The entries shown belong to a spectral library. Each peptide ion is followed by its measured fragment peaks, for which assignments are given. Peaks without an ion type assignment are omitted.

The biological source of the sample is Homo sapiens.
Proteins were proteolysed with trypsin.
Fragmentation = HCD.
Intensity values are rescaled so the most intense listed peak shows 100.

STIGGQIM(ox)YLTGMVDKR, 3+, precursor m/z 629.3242
101.072 37 imm(Q)
104.054 17 imm(M)
136.076 74 imm(Y)
161.093 42 a2
175.120 76 y1
189.088 46 b2
243.111 39 internal-GGQ
284.162 20 b3-H2O
303.216 85 y2
356.195 19 internal-IGGQ
671.851 15 y11++
705.375 54 y6
760.899 15 y14-CH4SO++
792.899 37 y14++
806.419 100 y7
849.446 19 y15++
919.508 43 y8
1082.574 33 y9
1165.604 14 y10-CH4SO
1229.608 17 y10
Probability: 0.99

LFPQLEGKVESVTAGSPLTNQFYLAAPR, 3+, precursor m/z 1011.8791
101.072 7 imm(Q)
120.082 66 imm(F)
129.066 7 internal-AG
136.076 24 imm(Y)
155.082 9 internal-TA-H2O
173.093 8 internal-TA
175.120 28 y1
183.150 37 internal-PL-CO
185.093 7 internal-SP
201.124 7 internal-VT
211.145 21 internal-PL
216.099 7 internal-TN
226.120 81 internal-PQ
233.166 50 a2
255.146 15 y2-NH3
261.162 20 b2
272.173 100 y2
312.193 10 internal-PLT
339.205 25 internal-PQL
343.210 81 y3
414.248 59 y4
426.237 7 internal-PLTN
468.249 32 internal-PQLE
527.336 48 y5
554.296 8 internal-PLTNQ
653.366 7 internal-PQLEGK
686.877 8 y12-H2O++
687.372 22 y12-NH3++
690.397 50 y6
695.880 70 y12++
741.401 15 b14-H2O++
837.463 77 y7
965.520 35 y8
969.510 16 b19-NH3++
1079.565 59 y9
1180.620 58 y10
1293.696 20 y11
1373.724 8 y12-NH3
1390.760 82 y12
1477.793 14 y13
1534.794 24 y14
Probability: 0.99